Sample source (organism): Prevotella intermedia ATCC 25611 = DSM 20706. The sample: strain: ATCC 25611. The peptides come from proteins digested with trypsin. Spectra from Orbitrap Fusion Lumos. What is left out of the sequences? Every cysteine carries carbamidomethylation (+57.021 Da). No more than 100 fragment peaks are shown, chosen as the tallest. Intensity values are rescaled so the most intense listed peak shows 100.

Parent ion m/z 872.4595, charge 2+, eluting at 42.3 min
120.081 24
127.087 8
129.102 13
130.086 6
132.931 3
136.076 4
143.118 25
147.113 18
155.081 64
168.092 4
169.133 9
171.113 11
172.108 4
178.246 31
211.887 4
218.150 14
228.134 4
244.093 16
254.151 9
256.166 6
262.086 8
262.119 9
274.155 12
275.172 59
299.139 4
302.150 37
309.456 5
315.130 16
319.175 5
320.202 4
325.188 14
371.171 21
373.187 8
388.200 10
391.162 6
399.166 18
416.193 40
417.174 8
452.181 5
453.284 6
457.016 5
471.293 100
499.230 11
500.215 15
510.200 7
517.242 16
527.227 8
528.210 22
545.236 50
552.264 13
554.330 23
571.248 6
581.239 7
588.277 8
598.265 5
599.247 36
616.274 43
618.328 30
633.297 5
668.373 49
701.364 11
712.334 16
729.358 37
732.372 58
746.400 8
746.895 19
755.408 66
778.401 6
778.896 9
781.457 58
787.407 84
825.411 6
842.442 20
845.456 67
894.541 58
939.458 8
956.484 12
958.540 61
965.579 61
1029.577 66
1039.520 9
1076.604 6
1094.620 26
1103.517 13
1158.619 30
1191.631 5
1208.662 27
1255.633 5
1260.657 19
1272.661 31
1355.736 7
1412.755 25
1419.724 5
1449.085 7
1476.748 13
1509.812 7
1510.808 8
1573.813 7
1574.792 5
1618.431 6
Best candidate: AVPGFNEALLNM(ox)PVGAK
Estimated confidence: near certain, 99%
Also possible: nothing close
Modified residues: oxidation on M12
Precursor error: +1.1 ppm
Intensity explained: 68%
Backbone bonds with an ion: 14 of 16
Precursor neutral mass: 1742.904 Da
Peptide ends: one end was not made by the enzyme
Residues whose order the peaks leave open: A1-V2, P13-V14
Assignments: y5 at 471.293, y15++ at 787.407, y8 at 845.456, y10 at 1029.577, y15-CH4SO++ at 755.408, y10-CH4SO at 965.579, y9 at 958.540, y3 at 275.172, y8-CH4SO at 781.457, y9-CH4SO at 894.541, y7 at 732.372, int PGFNE at 545.236, y7-CH4SO at 668.373, int PGFNEA at 616.274, int PGFN at 416.193, int PGF at 302.150, y12 at 1272.661, y11 at 1158.619, y6 at 618.328, y12-CH4SO at 1208.662, y11-CH4SO at 1094.620, y14-CH4SO at 1412.755, a2 at 143.118, F immonium at 120.081, y6-CH4SO at 554.330, y1 at 147.113, int NEA at 315.130, b4 at 325.188, y2 at 218.150, y14 at 1476.748, y1-H2O at 129.102, y13-H2O++ at 701.364, b2 at 171.113, y15-NH3++ at 778.896, int VPG at 254.151, y15-CH4SO isotope at 1510.808, y13-CH4SO at 1355.736, y15-CH4SO at 1509.812, y15 at 1573.813, y15-H2O++ at 778.401, y1-NH3 at 130.086, int FNE at 391.162, y13 at 1419.724, int VGA at 228.134